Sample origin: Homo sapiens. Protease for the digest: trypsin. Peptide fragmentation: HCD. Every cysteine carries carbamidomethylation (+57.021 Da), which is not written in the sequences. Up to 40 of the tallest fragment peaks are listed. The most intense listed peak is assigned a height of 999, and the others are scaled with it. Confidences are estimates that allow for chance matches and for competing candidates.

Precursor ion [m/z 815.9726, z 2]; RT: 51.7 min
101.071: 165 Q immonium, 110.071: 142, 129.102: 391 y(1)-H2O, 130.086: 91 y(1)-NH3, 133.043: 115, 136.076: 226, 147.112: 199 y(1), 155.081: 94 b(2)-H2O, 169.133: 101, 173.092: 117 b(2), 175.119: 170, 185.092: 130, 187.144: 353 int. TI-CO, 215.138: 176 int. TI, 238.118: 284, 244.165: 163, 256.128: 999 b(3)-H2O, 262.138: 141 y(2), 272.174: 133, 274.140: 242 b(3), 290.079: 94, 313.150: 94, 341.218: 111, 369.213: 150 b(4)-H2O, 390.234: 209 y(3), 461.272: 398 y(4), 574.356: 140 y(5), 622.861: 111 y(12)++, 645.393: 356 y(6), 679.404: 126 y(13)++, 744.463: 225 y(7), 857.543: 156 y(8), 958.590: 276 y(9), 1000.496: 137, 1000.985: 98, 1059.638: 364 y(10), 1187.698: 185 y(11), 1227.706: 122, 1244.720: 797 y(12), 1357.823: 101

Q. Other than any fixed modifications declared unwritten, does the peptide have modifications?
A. No.

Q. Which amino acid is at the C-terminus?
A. Lysine (K).

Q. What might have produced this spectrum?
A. ATTIGQTTLVAIAKDK (0.99)

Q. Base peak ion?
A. Assignment for m/z 256.128: b(3)-H2O, i.e. the first 3 residues (ATT), charge 1+ after loss of water.

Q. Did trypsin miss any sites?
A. 1: after K14.